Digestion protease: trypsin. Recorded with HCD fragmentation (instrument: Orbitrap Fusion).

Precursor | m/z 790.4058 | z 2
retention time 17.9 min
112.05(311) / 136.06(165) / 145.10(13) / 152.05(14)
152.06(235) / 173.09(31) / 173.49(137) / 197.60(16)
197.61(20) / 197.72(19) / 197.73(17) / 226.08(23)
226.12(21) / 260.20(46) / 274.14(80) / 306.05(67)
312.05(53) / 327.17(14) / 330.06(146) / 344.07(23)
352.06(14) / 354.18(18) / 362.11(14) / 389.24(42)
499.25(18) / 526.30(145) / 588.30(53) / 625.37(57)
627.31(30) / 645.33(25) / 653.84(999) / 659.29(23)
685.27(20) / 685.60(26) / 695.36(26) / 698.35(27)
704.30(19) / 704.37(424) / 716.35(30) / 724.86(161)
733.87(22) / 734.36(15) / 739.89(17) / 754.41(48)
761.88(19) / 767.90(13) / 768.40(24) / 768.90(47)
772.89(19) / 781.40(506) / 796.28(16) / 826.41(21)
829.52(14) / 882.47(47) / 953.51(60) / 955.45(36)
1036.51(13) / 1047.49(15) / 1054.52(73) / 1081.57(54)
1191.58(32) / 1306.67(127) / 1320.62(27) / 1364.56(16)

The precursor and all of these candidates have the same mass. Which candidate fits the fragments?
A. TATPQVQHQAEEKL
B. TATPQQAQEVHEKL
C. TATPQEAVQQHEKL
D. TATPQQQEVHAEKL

B

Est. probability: 99%
Marked peaks:
- y2, 260.20
- y3, 389.24
- y4, 526.30
- y5, 625.37
- y6, 754.41
- y7, 882.47
- y8, 953.51
- y9, 1081.57
- y11, 1306.67
- y11(2+), 653.84
- y12(2+), 704.37
- y13(2+), 739.89
- b2, 173.09
- b3, 274.14
- b5, 499.25
- b6, 627.31
- b7, 698.35
- b8, 826.41
- b9, 955.45
- b10, 1054.52
- b11, 1191.58
- b12, 1320.62
- b13(2+), 724.86
- y11-NH3(2+), 645.33
- y12-H2O(2+), 695.36
- b10-H2O, 1036.51
- a2, 145.10
- prec-H2O(2+), 781.40
- internal-PQ, 226.12
- internal-TPQ, 327.17
- internal-PQQ, 354.18